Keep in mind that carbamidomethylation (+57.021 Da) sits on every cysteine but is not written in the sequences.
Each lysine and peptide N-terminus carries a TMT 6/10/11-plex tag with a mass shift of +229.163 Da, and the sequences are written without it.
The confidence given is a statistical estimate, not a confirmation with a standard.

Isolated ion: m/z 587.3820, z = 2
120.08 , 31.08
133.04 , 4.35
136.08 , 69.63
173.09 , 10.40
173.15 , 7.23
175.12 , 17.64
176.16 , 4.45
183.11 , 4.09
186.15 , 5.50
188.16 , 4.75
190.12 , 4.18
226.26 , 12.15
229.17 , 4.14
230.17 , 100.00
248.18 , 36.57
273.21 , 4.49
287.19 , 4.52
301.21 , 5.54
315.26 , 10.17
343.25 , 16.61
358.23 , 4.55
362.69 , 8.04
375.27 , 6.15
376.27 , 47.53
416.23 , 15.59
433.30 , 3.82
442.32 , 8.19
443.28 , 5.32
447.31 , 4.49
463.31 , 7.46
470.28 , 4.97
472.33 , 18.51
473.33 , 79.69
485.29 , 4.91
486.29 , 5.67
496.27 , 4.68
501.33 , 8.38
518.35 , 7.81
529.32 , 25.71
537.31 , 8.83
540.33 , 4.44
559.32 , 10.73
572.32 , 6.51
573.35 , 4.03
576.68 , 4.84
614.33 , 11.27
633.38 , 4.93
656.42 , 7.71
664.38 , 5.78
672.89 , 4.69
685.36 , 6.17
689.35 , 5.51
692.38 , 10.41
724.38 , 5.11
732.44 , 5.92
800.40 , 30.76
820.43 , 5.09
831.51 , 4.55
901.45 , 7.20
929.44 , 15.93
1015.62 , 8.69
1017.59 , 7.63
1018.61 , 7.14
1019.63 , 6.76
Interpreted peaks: {"230.17": "whole tag", "315.26": "a1", "343.25": "b1", "376.27": "y1", "442.32": "b2", "447.31": "y2", "501.33": "y3-NH3", "518.35": "y3", "633.38": "y4", "656.42": "b4", "732.44": "y5", "831.51": "y6"}
Candidates, best first:
  LVVDAAK - 99%
Modified residues: only the fixed ones
Formula: C48[13C]8H98N10[15N]2O14
Theoretical neutral mass: 1172.7535 Da
Precursor mass error: -3.4 ppm
Share of listed intensity explained: 27%
Cleavages seen: 6 of 6
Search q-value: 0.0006
From protein: Arf-GAP with coiled-coil, ANK repeat and PH domain-containing protein 2 (ACAP2, Q15057)
Location: 227-233
Protein's organism: Homo sapiens
Observed mass: 1172.749 Da
Residues the ladder does not order: none

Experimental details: Source organism: Homo sapiens. Sample details: strain: SaOS-2; material: osteosarcoma cells; tmt mix: MST4 overexpression and empty vector control, three replicates each. Digestion was done with trypsin. The peptide ions were fragmented by HCD; the mass spectrometer was Orbitrap Fusion.